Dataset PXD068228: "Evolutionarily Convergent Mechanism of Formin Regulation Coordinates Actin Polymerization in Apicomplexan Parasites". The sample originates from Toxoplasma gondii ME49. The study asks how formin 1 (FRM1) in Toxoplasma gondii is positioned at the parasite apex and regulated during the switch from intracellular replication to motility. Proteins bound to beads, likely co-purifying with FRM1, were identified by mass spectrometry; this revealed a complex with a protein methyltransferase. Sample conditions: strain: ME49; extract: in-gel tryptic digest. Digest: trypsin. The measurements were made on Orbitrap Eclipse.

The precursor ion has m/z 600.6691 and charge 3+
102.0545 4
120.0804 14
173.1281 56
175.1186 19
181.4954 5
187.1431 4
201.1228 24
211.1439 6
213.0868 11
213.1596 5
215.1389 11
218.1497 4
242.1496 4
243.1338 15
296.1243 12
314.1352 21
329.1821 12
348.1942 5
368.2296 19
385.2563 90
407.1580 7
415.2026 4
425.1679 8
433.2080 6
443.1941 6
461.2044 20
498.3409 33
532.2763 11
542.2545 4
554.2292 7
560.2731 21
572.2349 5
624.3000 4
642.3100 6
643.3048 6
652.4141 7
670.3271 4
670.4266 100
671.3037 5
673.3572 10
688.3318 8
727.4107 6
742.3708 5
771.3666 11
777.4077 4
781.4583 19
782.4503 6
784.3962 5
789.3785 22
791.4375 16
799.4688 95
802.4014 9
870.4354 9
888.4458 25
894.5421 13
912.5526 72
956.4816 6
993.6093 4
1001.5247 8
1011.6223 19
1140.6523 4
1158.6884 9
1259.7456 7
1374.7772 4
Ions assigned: [(175.1186, "y1"), (385.2563, "y3"), (498.3409, "y4"), (670.4266, "y6"), (799.4688, "y7"), (912.5526, "y8"), (1011.6223, "y9"), (1158.6884, "y10"), (1259.7456, "y11"), (201.1228, "b2"), (329.1821, "b3"), (642.3100, "b6"), (789.3785, "b7"), (888.4458, "b8"), (1001.5247, "b9"), (368.2296, "y3-NH3"), (652.4141, "y6-H2O"), (781.4583, "y7-H2O"), (894.5421, "y8-H2O"), (993.6093, "y9-H2O"), (727.4107, "y13-H2O++"), (791.4375, "y14-H2O++"), (624.3000, "b6-H2O"), (771.3666, "b7-H2O"), (870.4354, "b8-H2O"), (173.1281, "a2"), (187.1431, "internal-TL-CO"), (211.1439, "internal-LP"), (213.0868, "internal-PD"), (213.1596, "internal-VL"), (215.1389, "internal-TL"), (242.1496, "internal-LQ"), (243.1338, "internal-LE"), (296.1243, "internal-PDT-H2O"), (314.1352, "internal-PDT"), (348.1942, "internal-TFV"), (461.2044, "internal-PDTF"), (560.2731, "internal-PDTFV"), (673.3572, "internal-PDTFVL"), (102.0545, "E immonium"), (120.0804, "F immonium")]
ID: SLQPDTFVLEATLPIR
Reliability: very high
Other candidates: none
Formula: C82H134N20O25 | Calculated monoisotopic mass: 1798.9829 Da | Mass error: +1.4 ppm | Backbone bonds with an ion: 11 of 15 | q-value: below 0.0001 | Protein match: Transmembrane protein (TGME49_299780, S8G1N9) | Protein positions: 274-289 | Organism: Toxoplasma gondii | Measured neutral mass: 1798.985 Da